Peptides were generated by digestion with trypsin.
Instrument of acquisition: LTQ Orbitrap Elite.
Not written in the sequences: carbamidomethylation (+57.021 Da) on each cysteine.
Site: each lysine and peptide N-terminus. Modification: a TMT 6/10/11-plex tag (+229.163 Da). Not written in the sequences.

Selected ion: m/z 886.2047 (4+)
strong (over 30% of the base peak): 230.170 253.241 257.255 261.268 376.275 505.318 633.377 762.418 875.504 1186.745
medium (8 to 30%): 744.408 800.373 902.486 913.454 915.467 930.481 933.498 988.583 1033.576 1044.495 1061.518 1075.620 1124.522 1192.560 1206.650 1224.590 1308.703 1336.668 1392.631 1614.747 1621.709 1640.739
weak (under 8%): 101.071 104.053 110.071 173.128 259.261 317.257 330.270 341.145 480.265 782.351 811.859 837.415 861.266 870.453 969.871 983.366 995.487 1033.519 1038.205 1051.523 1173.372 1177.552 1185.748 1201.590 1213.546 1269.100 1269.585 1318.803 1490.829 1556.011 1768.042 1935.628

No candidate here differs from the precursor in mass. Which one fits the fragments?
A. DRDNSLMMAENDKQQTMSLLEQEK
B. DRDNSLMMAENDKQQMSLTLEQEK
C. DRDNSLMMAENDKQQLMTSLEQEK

Selected: A, DRDNSLMMAENDKQQTMSLLEQEK.

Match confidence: 0.99
Fragment annotation: y1 376.275, y2 505.318, y3 633.377, y4 762.418, y5 875.504, y6 988.583, y7 1075.620, y8 1206.650, b6 930.481, b7 1061.518, b8 1192.560, b10 1392.631, b12 1621.709, y4-H2O 744.408, b5-NH3 800.373, b6-NH3 913.454, b7-NH3 1044.495, b18-NH3(2+) 1269.100, a6 902.486, a7 1033.519, imm Q 101.071, imm M 104.053, tag ion 230.170